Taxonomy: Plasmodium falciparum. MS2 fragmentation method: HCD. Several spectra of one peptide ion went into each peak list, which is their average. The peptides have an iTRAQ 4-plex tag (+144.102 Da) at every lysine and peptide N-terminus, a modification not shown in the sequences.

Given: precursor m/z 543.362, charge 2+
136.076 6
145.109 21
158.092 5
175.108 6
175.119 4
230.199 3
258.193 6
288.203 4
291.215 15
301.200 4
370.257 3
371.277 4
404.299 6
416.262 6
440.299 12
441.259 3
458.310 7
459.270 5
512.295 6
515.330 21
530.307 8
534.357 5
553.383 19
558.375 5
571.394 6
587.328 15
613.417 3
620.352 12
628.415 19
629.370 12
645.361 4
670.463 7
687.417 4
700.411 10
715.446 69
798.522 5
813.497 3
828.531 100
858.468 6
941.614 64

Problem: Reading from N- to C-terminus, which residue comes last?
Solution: Arginine, R.

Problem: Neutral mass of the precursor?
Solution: Evaluating 2 × (m/z − 1.00728) gives 1084.709 Da.

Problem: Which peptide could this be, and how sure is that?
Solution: IISLVQIR
Estimated confidence: secure

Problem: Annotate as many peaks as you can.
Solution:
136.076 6 ?
145.109 21 cleaved tag
158.092 5 y1-NH3
175.108 6 ?
175.119 4 y1
230.199 3 a1
258.193 6 b1
288.203 4 y2
291.215 15 ?
301.200 4 ?
370.257 3 ?
371.277 4 b2
404.299 6 ?
416.262 6 y3
440.299 12 b3-H2O
441.259 3 ?
458.310 7 b3
459.270 5 ?
512.295 6 ?
515.330 21 y4
530.307 8 ?
534.357 5 parent-H2O^2
553.383 19 b4-H2O
558.375 5 ?
571.394 6 b4
587.328 15 ?
613.417 3 ?
620.352 12 ?
628.415 19 y5
629.370 12 ?
645.361 4 ?
670.463 7 b5
687.417 4 ?
700.411 10 ?
715.446 69 y6
798.522 5 b6
813.497 3 ?
828.531 100 y7
858.468 6 ?
941.614 64 ?

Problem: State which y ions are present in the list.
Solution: y1, y2, y3, y4, y5, y6 and y7.

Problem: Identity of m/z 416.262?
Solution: You are looking at y3 at m/z 416.262, which corresponds to the last 3 residues (QIR), charge 1+.

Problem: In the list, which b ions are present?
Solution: b1, b2, b3, b4, b5 and b6.